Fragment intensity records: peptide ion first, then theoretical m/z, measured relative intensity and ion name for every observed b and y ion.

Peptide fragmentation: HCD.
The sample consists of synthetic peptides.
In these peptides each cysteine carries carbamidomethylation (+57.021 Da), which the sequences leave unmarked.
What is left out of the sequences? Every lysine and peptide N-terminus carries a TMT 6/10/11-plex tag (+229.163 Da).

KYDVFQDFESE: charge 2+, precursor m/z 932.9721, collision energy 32
mass=148.0604, ab=4, annotation=y1
mass=235.0925, ab=6, annotation=y2
mass=556.3312, ab=12, annotation=b5²⁺
mass=587.4281, ab=6, annotation=b1
mass=620.3605, ab=15, annotation=b6²⁺
mass=677.8740, ab=100, annotation=b7²⁺
mass=750.4915, ab=2, annotation=b2
mass=751.4082, ab=17, annotation=b8²⁺
mass=815.9295, ab=21, annotation=b9²⁺
mass=859.4455, ab=5, annotation=b10²⁺
mass=865.5184, ab=13, annotation=b3
mass=964.5868, ab=6, annotation=b4
mass=1111.6552, ab=4, annotation=b5
mass=1239.7137, ab=2, annotation=b6
mass=1354.7407, ab=3, annotation=b7

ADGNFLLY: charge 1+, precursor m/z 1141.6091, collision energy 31
mass=301.2073, ab=10, annotation=b1
mass=416.2343, ab=35, annotation=b2
mass=473.2557, ab=8, annotation=b3
mass=587.2986, ab=48, annotation=b4
mass=734.3671, ab=87, annotation=b5
mass=847.4511, ab=100, annotation=b6
mass=960.5352, ab=51, annotation=b7

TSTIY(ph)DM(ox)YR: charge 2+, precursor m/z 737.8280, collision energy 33
mass=175.1190, ab=99, annotation=y1
mass=331.2179, ab=72, annotation=b1
mass=338.1823, ab=56, annotation=y2
mass=418.2499, ab=38, annotation=b2
mass=485.2177, ab=84, annotation=y3
mass=519.2976, ab=34, annotation=b3
mass=600.2446, ab=5, annotation=y4
mass=632.3817, ab=56, annotation=b4
mass=843.2743, ab=5, annotation=y5
mass=875.4113, ab=16, annotation=b5
mass=956.3583, ab=6, annotation=y6
mass=990.4382, ab=100, annotation=b6
mass=1057.4060, ab=8, annotation=y7
mass=1137.4736, ab=12, annotation=b7
mass=1144.4381, ab=12, annotation=y8
mass=1300.5370, ab=9, annotation=b8

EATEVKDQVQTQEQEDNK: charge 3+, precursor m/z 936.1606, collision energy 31
mass=359.2128, ab=16, annotation=b1
mass=376.2757, ab=14, annotation=y1
mass=430.2499, ab=9, annotation=b2
mass=490.3187, ab=62, annotation=y2
mass=531.2976, ab=5, annotation=b3
mass=558.8369, ab=13, annotation=b6²⁺
mass=605.3456, ab=18, annotation=y3
mass=616.3503, ab=100, annotation=b7²⁺
mass=660.3402, ab=12, annotation=b4
mass=680.3796, ab=33, annotation=b8²⁺
mass=729.9139, ab=44, annotation=b9²⁺
mass=734.3882, ab=19, annotation=y4
mass=759.4086, ab=9, annotation=b5
mass=793.9431, ab=43, annotation=b10²⁺
mass=844.4670, ab=19, annotation=b11²⁺
mass=862.4468, ab=27, annotation=y5
mass=908.4963, ab=20, annotation=b12²⁺
mass=973.0176, ab=29, annotation=b13²⁺
mass=991.4894, ab=21, annotation=y6
mass=1024.5366, ab=7, annotation=y13²⁺
mass=1037.0469, ab=13, annotation=b14²⁺
mass=1074.0708, ab=12, annotation=y14²⁺
mass=1101.5681, ab=17, annotation=b15²⁺
mass=1116.6665, ab=3, annotation=b6
mass=1119.5480, ab=13, annotation=y7
mass=1138.5922, ab=4, annotation=y15²⁺
mass=1159.0817, ab=43, annotation=b16²⁺
mass=1189.1160, ab=9, annotation=y16²⁺
mass=1216.1030, ab=9, annotation=b17²⁺
mass=1220.5956, ab=29, annotation=y8
mass=1224.6345, ab=15, annotation=y17²⁺
mass=1231.6935, ab=7, annotation=b7
mass=1348.6542, ab=19, annotation=y9
mass=1447.7227, ab=7, annotation=y10
mass=1458.8204, ab=7, annotation=b9
mass=1575.7812, ab=21, annotation=y11
mass=1586.8790, ab=4, annotation=b10
mass=1690.8081, ab=3, annotation=y12

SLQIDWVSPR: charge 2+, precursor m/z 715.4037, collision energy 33
mass=175.1190, ab=7, annotation=y1
mass=272.1717, ab=13, annotation=y2
mass=317.2022, ab=18, annotation=b1
mass=359.2037, ab=9, annotation=y3
mass=430.2863, ab=12, annotation=b2
mass=458.2722, ab=4, annotation=y4
mass=558.3448, ab=19, annotation=b3
mass=644.3515, ab=100, annotation=y5
mass=671.4290, ab=9, annotation=b4
mass=759.3784, ab=5, annotation=y6
mass=786.4559, ab=82, annotation=b5
mass=872.4625, ab=4, annotation=y7
mass=972.5352, ab=8, annotation=b6
mass=1000.5211, ab=5, annotation=y8
mass=1071.6036, ab=7, annotation=b7
mass=1113.6051, ab=5, annotation=y9
mass=1158.6356, ab=5, annotation=b8

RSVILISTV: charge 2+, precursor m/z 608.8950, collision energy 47
mass=118.0863, ab=20, annotation=y1
mass=219.1339, ab=44, annotation=y2
mass=306.1660, ab=2, annotation=y3
mass=343.2315, ab=91, annotation=b4²⁺
mass=386.2713, ab=50, annotation=b1
mass=399.7736, ab=90, annotation=b5²⁺
mass=473.3033, ab=15, annotation=b2
mass=499.8316, ab=5, annotation=b7²⁺
mass=532.3341, ab=1, annotation=y5
mass=550.3555, ab=1, annotation=b8²⁺
mass=572.3718, ab=47, annotation=b3
mass=685.4558, ab=100, annotation=b4
mass=798.5399, ab=62, annotation=b5
mass=911.6240, ab=4, annotation=b6
mass=998.6560, ab=1, annotation=b7

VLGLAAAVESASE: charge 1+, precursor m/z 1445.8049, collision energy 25
mass=329.2386, ab=11, annotation=b1
mass=442.3227, ab=20, annotation=b2
mass=499.3441, ab=9, annotation=b3
mass=612.4282, ab=33, annotation=b4
mass=683.4653, ab=47, annotation=b5
mass=754.5024, ab=59, annotation=b6
mass=825.5396, ab=79, annotation=b7
mass=924.6080, ab=100, annotation=b8
mass=1004.4895, ab=4, annotation=y11
mass=1053.6505, ab=79, annotation=b9
mass=1117.5735, ab=6, annotation=y12
mass=1140.6826, ab=38, annotation=b10
mass=1211.7197, ab=27, annotation=b11
mass=1298.7517, ab=25, annotation=b12

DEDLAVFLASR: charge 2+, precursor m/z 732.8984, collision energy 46
mass=175.1190, ab=43, annotation=y1
mass=262.1510, ab=9, annotation=y2
mass=333.1881, ab=9, annotation=y3
mass=345.1971, ab=27, annotation=b1
mass=474.2397, ab=12, annotation=b2
mass=589.2667, ab=100, annotation=b3
mass=593.3406, ab=8, annotation=y5
mass=692.4090, ab=4, annotation=y6
mass=702.3508, ab=61, annotation=b4
mass=763.4461, ab=6, annotation=y7
mass=773.3879, ab=97, annotation=b5
mass=872.4563, ab=34, annotation=b6
mass=876.5302, ab=22, annotation=y8
mass=991.5571, ab=6, annotation=y9
mass=1019.5247, ab=6, annotation=b7
mass=1120.5997, ab=7, annotation=y10